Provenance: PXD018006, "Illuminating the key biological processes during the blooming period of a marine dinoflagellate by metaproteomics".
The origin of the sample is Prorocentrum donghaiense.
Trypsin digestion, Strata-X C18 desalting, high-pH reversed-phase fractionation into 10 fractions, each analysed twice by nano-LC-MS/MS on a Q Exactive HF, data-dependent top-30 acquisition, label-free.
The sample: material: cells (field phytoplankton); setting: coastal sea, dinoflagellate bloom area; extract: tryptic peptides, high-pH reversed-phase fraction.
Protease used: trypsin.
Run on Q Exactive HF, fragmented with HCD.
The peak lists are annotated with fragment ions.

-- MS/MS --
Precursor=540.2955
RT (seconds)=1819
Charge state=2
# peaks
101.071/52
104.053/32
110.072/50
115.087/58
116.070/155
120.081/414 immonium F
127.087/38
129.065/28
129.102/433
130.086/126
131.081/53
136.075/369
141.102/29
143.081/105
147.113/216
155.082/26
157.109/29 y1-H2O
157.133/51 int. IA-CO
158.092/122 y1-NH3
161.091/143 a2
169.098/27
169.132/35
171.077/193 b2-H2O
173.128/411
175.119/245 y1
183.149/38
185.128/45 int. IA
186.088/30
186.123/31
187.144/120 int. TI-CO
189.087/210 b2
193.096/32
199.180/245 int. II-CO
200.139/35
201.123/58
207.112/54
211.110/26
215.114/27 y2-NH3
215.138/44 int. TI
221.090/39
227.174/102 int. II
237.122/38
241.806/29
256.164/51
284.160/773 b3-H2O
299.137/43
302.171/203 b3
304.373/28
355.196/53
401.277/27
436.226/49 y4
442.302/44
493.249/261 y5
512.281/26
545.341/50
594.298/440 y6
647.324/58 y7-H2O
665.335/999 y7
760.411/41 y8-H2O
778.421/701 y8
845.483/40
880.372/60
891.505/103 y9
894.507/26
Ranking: {"STIIATGGFGR": "99%"}
Formula: C47H78N14O15 | Monoisotopic mass: 1078.5771 Da | Precursor mass error: -0.6 ppm | Share of listed intensity explained: 64% | Protein match: FAD-dependent oxidoreductase 2 FAD-binding domain-containing protein (PCOR1329_LOCUS77574, A0ABN9XPJ1) | Location: 272-282 | Measured neutral mass: 1078.576 Da | Specificity: one end was not made by the enzyme | Order taken from the database: S1-T2, G8-G10